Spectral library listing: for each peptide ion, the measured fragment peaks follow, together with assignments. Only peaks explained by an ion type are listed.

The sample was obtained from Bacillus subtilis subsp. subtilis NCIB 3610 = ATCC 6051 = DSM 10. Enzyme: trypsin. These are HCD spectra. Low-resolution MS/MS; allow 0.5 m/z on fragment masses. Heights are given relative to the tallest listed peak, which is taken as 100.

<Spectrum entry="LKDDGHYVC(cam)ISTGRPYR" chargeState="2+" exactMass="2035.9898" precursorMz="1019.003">
<moz>242.09 435.20 631.20 632.38 638.45 666.20 783.49 829.37 841.00 928.55 949.54 1088.40 1092.47 1093.45 1109.51</moz>
<y>3 11 14 5 2 3 100 5 39 5 2 2 5 2 3</y>
<ann>"b2+" "y3+" "y5-NH3+" "y5-NH3+ iso1" "a6+" "b6+" "y13++" "b7+" "y14++" "b8+" "y8+" "b9+" "y9-NH3+" "y9-NH3+ iso1" "y9+"</ann>
</Spectrum>
Certainty: confident, 99%

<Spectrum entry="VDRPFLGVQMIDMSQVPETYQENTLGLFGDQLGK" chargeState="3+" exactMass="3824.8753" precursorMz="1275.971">
<moz>204.13 317.13 371.12 445.23 560.18 617.26 618.24 686.20 728.40 751.78 764.34 765.35 785.26 795.25 859.89 877.48 878.38 884.44 885.49 934.42 1012.48 1013.51 1047.41 1048.51 1143.54 1148.49</moz>
<y>40 26 27 30 17 72 26 31 21 17 75 33 15 16 36 25 14 37 22 100 32 25 33 24 24 16</y>
<ann>"y2+" "y3+" "b3+" "y4+" "y5+" "y6+" "y6+ iso1" "b12++" "b6+" "b13++" "y7+" "y7+ iso1" "b7+" "b14++" "b15++" "y8+" "y8+ iso1" "b8+" "b8+ iso1" "y9+" "b9+" "b9+ iso1" "y10+" "y10+ iso1" "b10+" "y11+"</ann>
</Spectrum>
Certainty: confident, 99%